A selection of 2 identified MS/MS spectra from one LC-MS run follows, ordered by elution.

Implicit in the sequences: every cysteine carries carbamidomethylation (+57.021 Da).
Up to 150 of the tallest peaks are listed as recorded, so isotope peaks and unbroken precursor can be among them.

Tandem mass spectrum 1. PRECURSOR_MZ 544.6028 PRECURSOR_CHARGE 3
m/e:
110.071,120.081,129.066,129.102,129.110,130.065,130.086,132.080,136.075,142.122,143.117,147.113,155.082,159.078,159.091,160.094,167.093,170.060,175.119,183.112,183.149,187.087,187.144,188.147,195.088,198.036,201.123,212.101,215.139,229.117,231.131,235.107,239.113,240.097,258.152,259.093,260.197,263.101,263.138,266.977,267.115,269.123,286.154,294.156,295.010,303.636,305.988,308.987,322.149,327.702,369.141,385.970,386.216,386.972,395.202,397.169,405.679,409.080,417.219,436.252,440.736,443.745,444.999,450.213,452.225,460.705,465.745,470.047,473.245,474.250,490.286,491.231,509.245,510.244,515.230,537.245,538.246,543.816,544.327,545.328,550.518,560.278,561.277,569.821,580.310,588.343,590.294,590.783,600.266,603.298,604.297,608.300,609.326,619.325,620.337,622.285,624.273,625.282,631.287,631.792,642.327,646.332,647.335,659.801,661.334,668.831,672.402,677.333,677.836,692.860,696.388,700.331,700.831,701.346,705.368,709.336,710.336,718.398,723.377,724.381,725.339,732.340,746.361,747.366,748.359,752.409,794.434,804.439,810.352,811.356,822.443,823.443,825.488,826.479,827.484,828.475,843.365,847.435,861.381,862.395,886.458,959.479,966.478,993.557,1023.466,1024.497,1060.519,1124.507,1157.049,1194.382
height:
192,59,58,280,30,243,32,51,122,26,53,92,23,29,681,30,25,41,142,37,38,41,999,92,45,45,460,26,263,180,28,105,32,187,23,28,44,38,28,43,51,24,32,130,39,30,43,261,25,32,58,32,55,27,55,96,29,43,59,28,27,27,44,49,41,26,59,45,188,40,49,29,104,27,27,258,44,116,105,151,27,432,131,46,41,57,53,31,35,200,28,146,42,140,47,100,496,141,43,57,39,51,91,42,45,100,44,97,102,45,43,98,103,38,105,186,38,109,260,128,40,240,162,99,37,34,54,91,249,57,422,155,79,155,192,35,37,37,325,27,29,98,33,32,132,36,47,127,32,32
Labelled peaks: y1 +R 175.119; y2 +M(+15.99) 322.149; y3 +Q 450.213; y4 +S 537.245; y4++ 269.123; y5 +S 624.273; y6 +W 810.352; y6++ 405.679; y9 +GGV 1023.466; y10 +T 1124.507; y11++ +H 631.287; y12++ +G 659.801; y13++ +V 709.336; b2 +TL 215.139; b6 609.326; b8 +GG 723.377; b9 +V 822.443; y3-CH4SO 386.216; y4-CH4SO 473.245; y5-CH4SO 560.278; y5-H2O++ 303.636; y6-CH4SO 746.361; y6-NH3++ 397.169; y10-CH4SO 1060.519; y11-H2O++ 622.285; y13-CH4SO++ 677.333; y13-H2O++ 700.331; y13-NH3++ 700.831; b8-H2O 705.368; b9-H2O 804.439; a2 187.144; TG internal 159.078; GH-CO internal 167.093; GH internal 195.088; HT internal 239.113; VW internal 286.154; VGH internal 294.156; VGHT internal 395.202; immonium H 110.071; immonium W 159.091; immonium W isotope 160.094; a2 isotope 188.147; y4-CH4SO isotope 474.250; y4 isotope 538.246; y5-CH4SO isotope 561.277; y5 isotope 625.282; y11++ isotope 631.792; y13-CH4SO++ isotope 677.836; b8 isotope 724.381; y6-CH4SO isotope 747.366; y6 isotope 811.356; b9 isotope 823.443
Matches:
1) TLVGHTGGVWSSQM(+15.99)R, probability 99%

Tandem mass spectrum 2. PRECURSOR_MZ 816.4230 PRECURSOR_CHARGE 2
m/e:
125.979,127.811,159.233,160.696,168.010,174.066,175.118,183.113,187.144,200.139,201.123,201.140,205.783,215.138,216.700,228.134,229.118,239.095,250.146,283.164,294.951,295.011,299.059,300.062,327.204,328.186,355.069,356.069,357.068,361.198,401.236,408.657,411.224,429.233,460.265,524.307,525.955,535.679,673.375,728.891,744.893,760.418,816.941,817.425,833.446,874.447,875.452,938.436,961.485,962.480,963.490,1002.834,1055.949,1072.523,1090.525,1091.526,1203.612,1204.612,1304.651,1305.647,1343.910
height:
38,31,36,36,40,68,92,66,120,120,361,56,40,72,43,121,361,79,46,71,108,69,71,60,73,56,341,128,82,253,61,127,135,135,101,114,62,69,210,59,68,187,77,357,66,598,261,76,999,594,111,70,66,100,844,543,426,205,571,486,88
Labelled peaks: y1 +R 175.118; y2 +W 361.198; y3 +V 460.265; y6 +GGV 673.375; y9 +GGS 874.447; y10 +S 961.485; y11 +E 1090.525; y12 +L 1203.612; y13 +T 1304.651; b2 +N(+0.98)L 229.118; b3 +V 328.186; b4 +T 429.233; y11-H2O 1072.523; b4-H2O 411.224; b5-H2O 524.307; a2 201.123; a4 401.236; TL-CO internal 187.144; TL internal 215.138; y9 isotope 875.452; y11 isotope 1091.526; y12 isotope 1204.612; y13 isotope 1305.647
Matches:
1) N(+0.98)LVTLESGGSGGVVWR, probability 99%

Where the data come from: The sample was obtained from Homo sapiens. Proteolytic enzyme: trypsin. These are HCD spectra.